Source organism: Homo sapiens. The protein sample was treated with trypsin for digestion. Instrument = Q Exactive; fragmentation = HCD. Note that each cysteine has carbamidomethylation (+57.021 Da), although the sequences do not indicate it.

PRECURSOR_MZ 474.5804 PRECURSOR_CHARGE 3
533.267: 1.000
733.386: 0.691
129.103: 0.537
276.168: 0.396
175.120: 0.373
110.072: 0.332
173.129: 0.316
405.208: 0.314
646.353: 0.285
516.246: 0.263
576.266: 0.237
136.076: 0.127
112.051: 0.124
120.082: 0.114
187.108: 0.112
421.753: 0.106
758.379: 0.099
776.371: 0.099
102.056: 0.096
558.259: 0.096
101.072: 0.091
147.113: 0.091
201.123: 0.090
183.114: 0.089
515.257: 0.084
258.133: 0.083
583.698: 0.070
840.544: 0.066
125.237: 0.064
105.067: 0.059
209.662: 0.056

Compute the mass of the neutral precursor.
The value is 1420.719 Da, the product of (m/z − 1.00728) and 3.

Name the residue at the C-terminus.
Arginine, symbol R.

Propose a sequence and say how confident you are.
  TKDSGSISLQETR (prob. 98%)

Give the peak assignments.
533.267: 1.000 y4
733.386: 0.691 y6
129.103: 0.537 ?
276.168: 0.396 y2
175.120: 0.373 y1
110.072: 0.332 ?
173.129: 0.316 SI-CO internal
405.208: 0.314 y3
646.353: 0.285 y5
516.246: 0.263 y4-NH3
576.266: 0.237 b6
136.076: 0.127 ?
112.051: 0.124 ?
120.082: 0.114 ?
187.108: 0.112 ?
421.753: 0.106 ?
758.379: 0.099 b8-H2O
776.371: 0.099 b8
102.056: 0.096 imm(E)
558.259: 0.096 b6-H2O
101.072: 0.091 imm(Q)
147.113: 0.091 ?
201.123: 0.090 SI internal
183.114: 0.089 SI-H2O internal
515.257: 0.084 y4-H2O
258.133: 0.083 y4-H2O++
583.698: 0.070 ?
840.544: 0.066 ?
125.237: 0.064 ?
105.067: 0.059 ?
209.662: 0.056 ?

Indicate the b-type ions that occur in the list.
b6 and b8.

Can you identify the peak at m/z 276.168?
m/z 276.168 = y2; the last 2 residues (TR), charge 1+.

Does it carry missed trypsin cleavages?
1, C-terminal to K2.